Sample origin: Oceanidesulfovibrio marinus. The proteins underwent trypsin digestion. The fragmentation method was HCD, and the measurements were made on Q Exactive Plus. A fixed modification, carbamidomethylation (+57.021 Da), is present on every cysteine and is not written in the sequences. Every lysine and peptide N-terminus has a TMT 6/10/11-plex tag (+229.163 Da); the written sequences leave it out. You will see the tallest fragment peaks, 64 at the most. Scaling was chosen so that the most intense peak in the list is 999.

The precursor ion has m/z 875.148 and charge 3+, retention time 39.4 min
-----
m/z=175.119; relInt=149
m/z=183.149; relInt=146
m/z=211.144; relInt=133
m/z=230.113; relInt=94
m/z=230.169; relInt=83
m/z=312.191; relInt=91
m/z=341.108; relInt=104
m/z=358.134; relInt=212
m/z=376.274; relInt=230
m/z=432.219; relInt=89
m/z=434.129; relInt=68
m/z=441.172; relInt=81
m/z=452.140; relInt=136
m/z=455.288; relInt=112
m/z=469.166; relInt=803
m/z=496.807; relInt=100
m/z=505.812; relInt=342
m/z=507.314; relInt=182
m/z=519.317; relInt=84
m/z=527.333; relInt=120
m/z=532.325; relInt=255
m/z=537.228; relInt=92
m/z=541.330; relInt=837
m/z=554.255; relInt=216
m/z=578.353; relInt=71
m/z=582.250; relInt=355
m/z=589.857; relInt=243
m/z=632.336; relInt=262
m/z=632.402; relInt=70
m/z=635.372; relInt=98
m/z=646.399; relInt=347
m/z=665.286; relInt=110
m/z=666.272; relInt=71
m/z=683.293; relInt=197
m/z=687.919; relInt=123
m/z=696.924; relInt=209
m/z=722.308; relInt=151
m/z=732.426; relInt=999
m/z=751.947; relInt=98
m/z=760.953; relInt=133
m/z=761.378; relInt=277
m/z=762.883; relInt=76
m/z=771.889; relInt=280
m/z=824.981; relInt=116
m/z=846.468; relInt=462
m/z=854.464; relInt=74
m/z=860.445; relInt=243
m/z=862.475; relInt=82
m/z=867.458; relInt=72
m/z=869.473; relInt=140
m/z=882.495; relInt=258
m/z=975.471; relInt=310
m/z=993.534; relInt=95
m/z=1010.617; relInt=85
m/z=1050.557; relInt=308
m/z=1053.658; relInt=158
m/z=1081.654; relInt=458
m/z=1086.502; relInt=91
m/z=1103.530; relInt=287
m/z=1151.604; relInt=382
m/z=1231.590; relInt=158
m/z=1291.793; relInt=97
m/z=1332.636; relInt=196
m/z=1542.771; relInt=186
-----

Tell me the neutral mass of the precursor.
It is 2622.422 Da, since (m/z − 1.00728) × 3 gives that value.

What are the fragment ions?
175.119,y1
432.219,y3
632.336,y5
761.378,y6
860.445,y7
975.471,y8
1103.530,y9
1231.590,y10
1332.636,y11
1542.771,y13
771.889,y13++
455.288,b6++
1010.617,b7
505.812,b7++
1081.654,b8
541.330,b8++
589.857,b9++
1291.793,b10
646.399,b10++
696.924,b11++
760.953,b12++
824.981,b13++
882.495,b14++
1086.502,y9-NH3
762.883,y13-H2O++
496.807,b7-H2O++
532.325,b8-H2O++
687.919,b11-H2O++
751.947,b12-H2O++
1053.658,a8
869.473,precursor-NH3+++
183.149,int. PL-CO
211.144,int. PL
230.113,int. TQ
312.191,int. PLT
230.169,tag ion

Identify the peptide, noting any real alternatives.
RPELLATAPLTQQDVESLQER [secure, 98%]

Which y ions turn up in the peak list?
y1, y3, y5, y6, y7, y8, y9, y10, y11 and y13.

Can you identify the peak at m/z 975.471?
m/z: 975.471 | Ion: y8 | Description: the last 8 residues (DVESLQER), charge 1+

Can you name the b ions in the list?
b6, b7, b8, b9, b10, b11, b12, b13 and b14.

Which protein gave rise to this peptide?
tRNA (guanine-N(1)-)-methyltransferase (trmD, A0ABX6NHV9), residues 224 to 244.